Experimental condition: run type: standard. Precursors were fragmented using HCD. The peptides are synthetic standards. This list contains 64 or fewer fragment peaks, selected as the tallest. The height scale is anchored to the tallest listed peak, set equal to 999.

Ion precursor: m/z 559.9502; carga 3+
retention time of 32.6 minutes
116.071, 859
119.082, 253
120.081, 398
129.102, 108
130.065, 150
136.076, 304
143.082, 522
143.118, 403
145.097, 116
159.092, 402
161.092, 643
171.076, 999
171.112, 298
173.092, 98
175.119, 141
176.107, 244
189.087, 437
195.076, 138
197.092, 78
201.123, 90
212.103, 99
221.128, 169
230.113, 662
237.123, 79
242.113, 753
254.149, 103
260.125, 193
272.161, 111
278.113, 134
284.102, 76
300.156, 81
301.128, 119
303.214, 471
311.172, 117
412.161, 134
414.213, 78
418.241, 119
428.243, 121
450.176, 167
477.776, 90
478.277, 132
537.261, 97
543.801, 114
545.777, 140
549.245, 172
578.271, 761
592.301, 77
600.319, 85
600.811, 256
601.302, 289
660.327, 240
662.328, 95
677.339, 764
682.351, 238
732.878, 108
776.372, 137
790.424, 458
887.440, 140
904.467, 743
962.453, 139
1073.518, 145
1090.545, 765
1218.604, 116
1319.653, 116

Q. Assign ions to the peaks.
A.
303.21 y2 +RK
418.24 y3 +D
578.27 y4 +C[+57.0215]
677.34 y5 +V
790.42 y6 +L
904.47 y7 +N
1090.55 y8 +W
545.78 y8²⁺
1218.60 y9 +Q
1319.65 y10 +T
660.33 y10²⁺
189.09 b2 +ST
260.13 b3 +A
129.10 y1-H2O
887.44 y7-NH3
1073.52 y8-NH3
537.26 y8-NH3²⁺
171.08 b2-H2O
242.11 b3-H2O
161.09 a2
143.12 internal-AV-CO
145.10 internal-TA-CO
171.11 internal-AV
173.09 internal-TA
201.12 internal-VT
212.10 internal-TQ-H2O
230.11 internal-TQ
254.15 internal-TAV-H2O
272.16 internal-TAV
301.13 internal-WN
414.21 internal-WNL
159.09 W immonium

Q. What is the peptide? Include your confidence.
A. STAVTQWNLVC[+57.0215]DRK - 99%

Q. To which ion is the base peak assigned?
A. At m/z 171.076 the ion is b2-H2O, which denotes the first 2 residues (ST), charge 1+ after loss of water.

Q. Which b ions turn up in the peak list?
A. b2 and b3.

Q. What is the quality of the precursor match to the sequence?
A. Since the calculated m/z is 559.9508, the error works out to -1.0 ppm.

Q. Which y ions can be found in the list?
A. y2, y3, y4, y5, y6, y7, y8, y9 and y10.